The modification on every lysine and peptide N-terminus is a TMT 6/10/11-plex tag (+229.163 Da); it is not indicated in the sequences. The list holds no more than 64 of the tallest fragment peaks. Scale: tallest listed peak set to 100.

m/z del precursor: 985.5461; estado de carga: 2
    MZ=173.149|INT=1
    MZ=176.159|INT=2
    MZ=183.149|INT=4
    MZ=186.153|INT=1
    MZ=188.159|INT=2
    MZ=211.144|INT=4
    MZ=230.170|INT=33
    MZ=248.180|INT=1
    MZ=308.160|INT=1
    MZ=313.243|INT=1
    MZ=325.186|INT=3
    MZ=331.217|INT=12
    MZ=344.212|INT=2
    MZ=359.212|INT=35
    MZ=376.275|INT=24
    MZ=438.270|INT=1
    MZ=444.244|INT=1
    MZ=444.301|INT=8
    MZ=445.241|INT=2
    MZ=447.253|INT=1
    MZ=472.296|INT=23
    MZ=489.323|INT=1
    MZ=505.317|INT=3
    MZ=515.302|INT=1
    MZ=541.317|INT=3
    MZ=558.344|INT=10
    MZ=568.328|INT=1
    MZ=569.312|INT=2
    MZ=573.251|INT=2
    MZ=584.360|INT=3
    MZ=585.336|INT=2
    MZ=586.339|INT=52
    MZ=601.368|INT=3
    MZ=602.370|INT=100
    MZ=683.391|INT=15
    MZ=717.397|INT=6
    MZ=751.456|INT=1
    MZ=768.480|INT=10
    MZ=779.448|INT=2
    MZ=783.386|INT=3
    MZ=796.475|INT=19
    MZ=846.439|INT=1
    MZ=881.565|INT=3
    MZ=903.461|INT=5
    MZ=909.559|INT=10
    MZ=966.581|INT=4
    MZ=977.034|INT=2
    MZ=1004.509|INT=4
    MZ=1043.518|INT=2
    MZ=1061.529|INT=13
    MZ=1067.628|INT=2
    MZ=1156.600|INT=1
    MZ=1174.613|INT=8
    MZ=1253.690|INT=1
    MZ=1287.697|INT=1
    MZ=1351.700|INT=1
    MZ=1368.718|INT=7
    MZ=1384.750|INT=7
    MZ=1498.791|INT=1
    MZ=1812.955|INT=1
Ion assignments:
y1+ +K	376.275
y2+ +E	505.317
y3+ +P	602.370
y4+ +D	717.397
y5+ +E	846.439
y6+ +G	903.461
y7+ +T	1004.509
y8+ +G	1061.529
y9+ +L	1174.613
y10+ +I	1287.697
y11+ +P	1384.750
y12+ +N	1498.791
b1+ +E	359.212
b2+ +L	472.296
b3+ +N	586.339
b4+ +P	683.391
b5+ +I	796.475
b6+ +L	909.559
b7+ +G	966.581
b8+ +T	1067.628
b10+ +GE	1253.690
b11+ +D	1368.718
y3-H2O+	584.360
y8-H2O+	1043.518
y9-H2O+	1156.600
b3-H2O+	568.328
b3-NH3+	569.312
b5-NH3+	779.448
b11-NH3+	1351.700
a1+	331.217
a2+	444.301
a3+	558.344
a5+	768.480
a6+	881.565
precursor-NH3++	977.034
PI-CO internal	183.149
PI internal	211.144
LNP internal	325.186
LNPI internal	438.270
whole tag	230.170
Candidate: ELNPILGTGEDPEK
Assignment confidence: 99%
Calculated monoisotopic mass: 1969.0774 Da | Mass error: +0.1 ppm | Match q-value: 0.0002 | Order taken from the database: none

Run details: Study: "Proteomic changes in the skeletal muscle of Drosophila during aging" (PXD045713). Sampled organism(s): Drosophila melanogaster. Sample conditions: run type: fraction series; strain: w1118; material: thorax (skeletal muscle), male; mixed conditions: age 1 week and 8 weeks; fraction: 10. The protease used was trypsin. Acquired on Orbitrap Fusion with HCD.